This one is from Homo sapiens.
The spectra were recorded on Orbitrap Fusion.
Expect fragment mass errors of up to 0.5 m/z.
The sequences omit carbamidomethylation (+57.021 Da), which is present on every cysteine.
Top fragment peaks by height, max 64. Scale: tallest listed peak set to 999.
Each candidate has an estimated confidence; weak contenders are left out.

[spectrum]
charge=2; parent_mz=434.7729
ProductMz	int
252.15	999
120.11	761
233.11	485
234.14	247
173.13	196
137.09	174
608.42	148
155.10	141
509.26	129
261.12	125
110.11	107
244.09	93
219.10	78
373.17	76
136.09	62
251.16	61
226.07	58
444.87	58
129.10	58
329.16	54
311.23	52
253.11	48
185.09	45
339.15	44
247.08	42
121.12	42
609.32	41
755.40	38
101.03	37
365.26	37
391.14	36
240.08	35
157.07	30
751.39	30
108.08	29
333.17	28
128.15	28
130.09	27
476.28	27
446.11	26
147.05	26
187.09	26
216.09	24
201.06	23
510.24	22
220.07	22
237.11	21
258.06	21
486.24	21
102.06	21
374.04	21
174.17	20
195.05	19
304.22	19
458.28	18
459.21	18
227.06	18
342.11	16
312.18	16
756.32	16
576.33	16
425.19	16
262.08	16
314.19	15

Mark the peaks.
120.11 immonium F, 137.09 y1-18, 155.10 y1, 233.11 a2, 244.09 b2-17, 252.15 y2, 261.12 b2, 365.26 y3, 476.28 a5, 486.24 b5-18, 509.26 y5, 510.24 y5 isotope, 608.42 y6, 609.32 y6 isotope, 755.40 y7, 756.32 y7 isotope

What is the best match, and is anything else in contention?
LFVGSIPK(+8) (99%)